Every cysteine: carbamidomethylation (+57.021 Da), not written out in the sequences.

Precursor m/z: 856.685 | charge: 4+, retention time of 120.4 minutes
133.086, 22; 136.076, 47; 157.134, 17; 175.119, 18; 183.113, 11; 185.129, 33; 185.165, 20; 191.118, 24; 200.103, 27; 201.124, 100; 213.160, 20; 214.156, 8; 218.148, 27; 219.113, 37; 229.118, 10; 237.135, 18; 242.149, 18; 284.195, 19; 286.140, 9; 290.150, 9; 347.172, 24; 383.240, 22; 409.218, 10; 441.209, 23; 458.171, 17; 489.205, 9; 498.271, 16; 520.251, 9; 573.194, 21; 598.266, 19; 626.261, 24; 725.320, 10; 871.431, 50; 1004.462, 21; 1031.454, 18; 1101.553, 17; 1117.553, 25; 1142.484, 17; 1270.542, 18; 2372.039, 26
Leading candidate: DLGEENFKALVLIAFAQYLQQCPFEDHVK at M+1
Match probability: 90%
Mods: only the fixed ones | Chemical formula: C157H236N38O46S | Intensity explained: 48% | Organism: Homo sapiens | Observed mass: 3422.711 Da (M+1 peak) | Residues the ladder does not order: D1-L2, E4-A9, V11-Q21, P23-E25, H27-K29
Assigned peaks: 383.240 is y3+; 498.271 is y4+; 871.431 is y7+; 1031.454 is y8+; 229.118 is b2+; 286.140 is b3+; 1004.462 is b9+; 1117.553 is b10+; 1142.484 is y9-NH3+; 1270.542 is y10-NH3+; 201.124 is a2+; 284.195 is internal ALV; 290.150 is internal AFA; 347.172 is internal FAQ; 626.261 is internal PFEDH; 136.076 is imm(Y)

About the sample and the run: Sample origin: Homo sapiens. Experimental condition: material: aqueous humor; method: label-free shotgun LC-MS/MS, Q Exactive. Peptides were produced with trypsin as the protease. Fragmentation by HCD.